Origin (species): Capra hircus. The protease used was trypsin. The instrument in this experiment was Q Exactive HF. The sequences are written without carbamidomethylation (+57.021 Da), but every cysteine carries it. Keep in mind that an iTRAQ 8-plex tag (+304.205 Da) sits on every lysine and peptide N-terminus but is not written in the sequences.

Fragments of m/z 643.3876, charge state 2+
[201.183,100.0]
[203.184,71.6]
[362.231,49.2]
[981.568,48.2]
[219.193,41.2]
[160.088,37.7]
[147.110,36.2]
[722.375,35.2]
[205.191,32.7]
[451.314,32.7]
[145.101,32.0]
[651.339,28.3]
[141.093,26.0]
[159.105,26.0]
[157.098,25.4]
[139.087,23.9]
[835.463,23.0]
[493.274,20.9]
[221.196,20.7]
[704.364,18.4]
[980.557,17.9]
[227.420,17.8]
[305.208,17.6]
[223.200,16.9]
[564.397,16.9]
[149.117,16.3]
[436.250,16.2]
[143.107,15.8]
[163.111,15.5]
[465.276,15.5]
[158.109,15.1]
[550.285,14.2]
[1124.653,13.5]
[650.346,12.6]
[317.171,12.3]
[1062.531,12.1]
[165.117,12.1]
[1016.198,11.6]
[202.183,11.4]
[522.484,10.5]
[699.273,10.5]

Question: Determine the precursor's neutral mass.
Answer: That works out to 1284.761 Da: (m/z − 1.00728) × 2.

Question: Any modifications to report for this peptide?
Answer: The answer is no.

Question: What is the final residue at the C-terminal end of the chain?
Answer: K, that is, lysine.

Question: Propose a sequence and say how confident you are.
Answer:
* GMGTALK [secure, 99%]

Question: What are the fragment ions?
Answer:
| m/z | ion |
|---|---|
| 362.231 | b1 |
| 722.375 | b5 |
| 451.314 | y1 |
| 651.339 | b4 |
| 835.463 | b6 |
| 493.274 | b2 |
| 704.364 | b5-H2O |
| 305.208 | cleaved tag |
| 564.397 | y2 |
| 465.276 | a2 |